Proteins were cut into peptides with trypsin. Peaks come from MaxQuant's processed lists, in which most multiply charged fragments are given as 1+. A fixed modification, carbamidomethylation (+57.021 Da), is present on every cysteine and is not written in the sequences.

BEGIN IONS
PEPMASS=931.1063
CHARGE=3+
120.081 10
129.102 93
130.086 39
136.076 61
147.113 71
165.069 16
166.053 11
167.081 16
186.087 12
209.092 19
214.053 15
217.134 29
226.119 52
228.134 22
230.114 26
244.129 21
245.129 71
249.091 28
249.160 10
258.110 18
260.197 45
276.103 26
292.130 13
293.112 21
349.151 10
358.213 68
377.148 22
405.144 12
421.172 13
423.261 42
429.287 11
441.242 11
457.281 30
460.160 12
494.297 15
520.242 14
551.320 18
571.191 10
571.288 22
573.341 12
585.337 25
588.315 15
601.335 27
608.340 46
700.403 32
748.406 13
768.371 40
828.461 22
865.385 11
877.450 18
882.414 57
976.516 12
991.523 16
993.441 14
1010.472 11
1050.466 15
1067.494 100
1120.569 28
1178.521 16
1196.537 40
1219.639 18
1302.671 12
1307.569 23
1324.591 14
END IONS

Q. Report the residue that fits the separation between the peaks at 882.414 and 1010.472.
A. A residue mass of 128.059, that of glutamine (Q), matches the observed gap of 128.058.

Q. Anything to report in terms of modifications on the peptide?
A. Reportable modification: yes; oxidation on M12.

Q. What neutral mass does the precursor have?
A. (m/z − 1.00728) × 3 = 2790.297 Da.

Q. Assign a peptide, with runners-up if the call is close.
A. DKPFIVQYEVTM[Oxidation]QEGQNCGGAYIK (99%)

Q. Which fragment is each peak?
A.
mz,ion
1067.494,y10
129.102,y1-H2O
147.113,y1
245.129,internal PF
358.213,internal PFI
136.076,immonium Y
882.414,y8
226.119,b2-H2O
608.340,y6
260.197,y2
423.261,y3
1196.537,y11
768.371,y7
130.086,y1-NH3
700.403,b6
457.281,internal PFIV
217.134,internal PF-CO
1120.569,b9
249.091,internal TM[Oxidation]
601.335,b5
276.103,internal M[Oxidation]Q
230.114,internal QE-CO
585.337,internal PFIVQ
1307.569,y12-NH3
828.461,b7
377.148,internal TM[Oxidation]Q
228.134,internal VQ
244.129,b2
293.112,internal YE
258.110,internal QE
1219.639,b10
551.320,y5
991.523,b8
1178.521,y11-H2O
1050.466,y10-NH3
494.297,y4
1324.591,y12
520.242,internal VQYE
993.441,y9-NH3
292.130,internal QY
421.172,internal QYE
748.406,internal PFIVQY
405.144,internal M[Oxidation]QE
573.341,a5
460.160,internal GQNC
186.087,internal GQ
1302.671,b11-H2O
1010.472,y9
865.385,y8-NH3
349.151,internal GGAY
120.081,immonium F

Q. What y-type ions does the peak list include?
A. y1, y2, y3, y4, y5, y6, y7, y8, y9, y10, y11 and y12.

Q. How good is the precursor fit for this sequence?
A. -0.8 ppm, based on a calculated m/z of 931.1070.

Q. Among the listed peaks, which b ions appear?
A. b2, b5, b6, b7, b8, b9 and b10.

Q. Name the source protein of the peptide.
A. SFRICE_004577 (SFRICE_004577, A0A2H1WSR5, Spodoptera frugiperda), residues 139 to 162 (other genes whose proteins hold it: 1).